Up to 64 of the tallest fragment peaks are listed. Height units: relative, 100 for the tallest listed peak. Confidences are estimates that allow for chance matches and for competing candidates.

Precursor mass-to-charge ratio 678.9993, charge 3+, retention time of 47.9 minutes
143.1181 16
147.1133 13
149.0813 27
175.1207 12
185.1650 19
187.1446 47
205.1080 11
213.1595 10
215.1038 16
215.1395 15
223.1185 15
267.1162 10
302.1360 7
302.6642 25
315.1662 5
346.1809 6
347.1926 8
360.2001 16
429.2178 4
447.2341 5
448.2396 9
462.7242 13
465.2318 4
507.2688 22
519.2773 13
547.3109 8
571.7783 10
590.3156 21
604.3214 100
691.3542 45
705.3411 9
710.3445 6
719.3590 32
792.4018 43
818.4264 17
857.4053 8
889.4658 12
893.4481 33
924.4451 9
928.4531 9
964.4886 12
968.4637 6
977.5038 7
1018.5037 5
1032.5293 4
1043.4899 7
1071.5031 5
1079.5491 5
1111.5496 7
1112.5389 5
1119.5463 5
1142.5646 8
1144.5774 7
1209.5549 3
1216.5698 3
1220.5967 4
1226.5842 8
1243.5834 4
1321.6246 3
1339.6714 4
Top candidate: VDSEKHIDFATTSPFGGAR (0.99)
Chemical formula: C89H135N25O30
Calculated monoisotopic mass: 2033.9807 Da
Intensity explained: 49%
From protein: 40S ribosomal protein S9, putative (PF3D7_0520000, Q8I3R0)
Location: 150-168
Observed mass: 2033.976 Da
Order not shown by the fragments: E4-H6, G16-A18
Ions assigned: 175.1207 y1; 215.1038 b2; 302.1360 b3; 302.6642 y6(2+); 346.1809 y7(2+); 360.2001 y4; 447.2341 y9(2+); 462.7242 b8(2+); 507.2688 y5; 571.7783 b10(2+); 604.3214 y6; 691.3542 y7; 792.4018 y8; 893.4481 y9; 924.4451 b8; 964.4886 y10; 968.4637 y18(2+); 1071.5031 b9; 1111.5496 y11; 1209.5549 y12-17; 1226.5842 y12; 1339.6714 y13

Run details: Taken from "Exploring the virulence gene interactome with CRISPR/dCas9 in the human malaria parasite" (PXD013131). Material from Plasmodium falciparum 3D7 was analysed. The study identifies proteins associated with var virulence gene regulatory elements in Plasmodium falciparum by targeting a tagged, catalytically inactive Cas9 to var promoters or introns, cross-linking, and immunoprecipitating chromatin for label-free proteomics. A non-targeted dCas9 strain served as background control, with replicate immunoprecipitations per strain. Experimental condition: strain: 3D7. Proteins were proteolysed with trypsin. How were the spectra acquired? On Q Exactive HF-X, using HCD.